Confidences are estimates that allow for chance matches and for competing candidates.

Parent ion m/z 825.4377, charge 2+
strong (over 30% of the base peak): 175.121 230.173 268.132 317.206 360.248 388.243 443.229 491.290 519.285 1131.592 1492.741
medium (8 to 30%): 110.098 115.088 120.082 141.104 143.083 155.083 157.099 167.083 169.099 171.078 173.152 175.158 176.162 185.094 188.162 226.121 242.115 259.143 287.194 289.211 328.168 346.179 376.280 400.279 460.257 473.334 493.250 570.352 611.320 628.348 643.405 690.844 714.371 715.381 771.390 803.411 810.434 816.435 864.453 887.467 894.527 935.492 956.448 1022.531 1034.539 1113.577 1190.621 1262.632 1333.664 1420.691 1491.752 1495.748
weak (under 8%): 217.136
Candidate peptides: {"[+229.1629]-SAMPFTASPAPSTR": 0.99}
PTMs: a TMT 6/10/11-plex tag on the N-terminus
Error: +9.9 ppm
Matched intensity: 65%
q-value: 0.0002
Observed mass: 1648.861 Da
Matched peaks:
m/z 388.24: b2
m/z 230.17: tag ion
m/z 1131.59: y11
m/z 519.29: b3
m/z 317.21: b1
m/z 491.29: a3
m/z 443.23: y4-NH3
m/z 175.12: y1
m/z 360.25: a2
m/z 120.08: imm. F
m/z 628.35: y6
m/z 1262.63: y12
m/z 1022.53: b8
m/z 715.38: y7
m/z 460.26: y4
m/z 887.47: y9
m/z 935.49: b7
m/z 289.21: a1
m/z 816.44: parent-H2O²⁺
m/z 611.32: y6-NH3
m/z 346.18: y3-NH3
m/z 864.45: b6
m/z 141.10: int PA-CO
m/z 259.14: y2-NH3
m/z 169.10: int PA
m/z 185.09: int SP
m/z 157.10: int SP-CO
m/z 167.08: int SP-H2O
m/z 1333.66: y13
m/z 1190.62: b10
m/z 1034.54: y10
m/z 1113.58: y11-H2O

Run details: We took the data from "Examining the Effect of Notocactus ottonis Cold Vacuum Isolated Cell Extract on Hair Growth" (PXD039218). Experimental condition: organism: Mus musculus; material: skin; treatment: vehicle (propylene glycol, ethanol, water); time: 1 week; fraction: 4. Enzymatic digestion was performed using trypsin. Instrument and fragmentation method: Q Exactive, HCD.